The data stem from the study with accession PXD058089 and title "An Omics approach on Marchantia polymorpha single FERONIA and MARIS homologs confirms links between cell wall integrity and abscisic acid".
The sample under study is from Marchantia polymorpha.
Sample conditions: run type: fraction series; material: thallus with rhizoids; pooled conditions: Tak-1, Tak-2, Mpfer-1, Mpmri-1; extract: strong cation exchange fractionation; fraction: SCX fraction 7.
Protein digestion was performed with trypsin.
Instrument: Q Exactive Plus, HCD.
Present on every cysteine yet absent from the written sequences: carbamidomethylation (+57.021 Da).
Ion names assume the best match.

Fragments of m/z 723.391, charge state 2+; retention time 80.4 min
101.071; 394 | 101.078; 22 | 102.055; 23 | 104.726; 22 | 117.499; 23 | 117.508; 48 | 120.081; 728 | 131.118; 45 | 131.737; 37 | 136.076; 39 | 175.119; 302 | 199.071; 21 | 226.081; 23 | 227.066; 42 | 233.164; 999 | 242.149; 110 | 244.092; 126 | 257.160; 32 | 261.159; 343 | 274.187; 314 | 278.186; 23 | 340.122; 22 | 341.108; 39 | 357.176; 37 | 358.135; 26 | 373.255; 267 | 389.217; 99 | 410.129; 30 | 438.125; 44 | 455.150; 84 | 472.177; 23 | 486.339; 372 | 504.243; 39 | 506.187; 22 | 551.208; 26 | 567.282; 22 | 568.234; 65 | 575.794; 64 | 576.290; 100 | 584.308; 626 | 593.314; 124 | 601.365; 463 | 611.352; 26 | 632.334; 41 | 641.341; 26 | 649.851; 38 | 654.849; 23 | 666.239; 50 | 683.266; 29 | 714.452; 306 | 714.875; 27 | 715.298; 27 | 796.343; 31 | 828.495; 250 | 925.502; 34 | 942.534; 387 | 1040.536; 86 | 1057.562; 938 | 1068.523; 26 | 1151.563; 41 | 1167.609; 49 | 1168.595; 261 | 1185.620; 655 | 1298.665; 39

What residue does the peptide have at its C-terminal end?
Arginine, R.

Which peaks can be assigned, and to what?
[(101.071, "imm(Q)"), (120.081, "imm(F)"), (175.119, "y1"), (233.164, "a2"), (242.149, "internal-LQ"), (244.092, "internal-QD"), (257.160, "y2-NH3"), (261.159, "b2"), (274.187, "y2"), (357.176, "internal-LQD"), (358.135, "internal-QDN"), (373.255, "y3"), (389.217, "b3"), (472.177, "internal-QDNN"), (486.339, "y4"), (504.243, "b4"), (584.308, "y10-H2O++"), (593.314, "y10++"), (601.365, "y5"), (641.341, "y11-NH3++"), (649.851, "y11++"), (714.452, "y6"), (714.875, "prec-NH3++"), (715.298, "b6-NH3"), (828.495, "y7"), (925.502, "y8-NH3"), (942.534, "y8"), (1040.536, "y9-NH3"), (1057.562, "y9"), (1167.609, "y10-H2O"), (1168.595, "y10-NH3"), (1185.620, "y10")]

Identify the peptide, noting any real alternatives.
FLQDNNLDLVVR
Confidence: high, 99%
Other contenders: none in contention

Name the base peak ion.
The ion a2 gives the peak at m/z 233.164; it corresponds to the first 2 residues (FL), charge 1+, minus CO.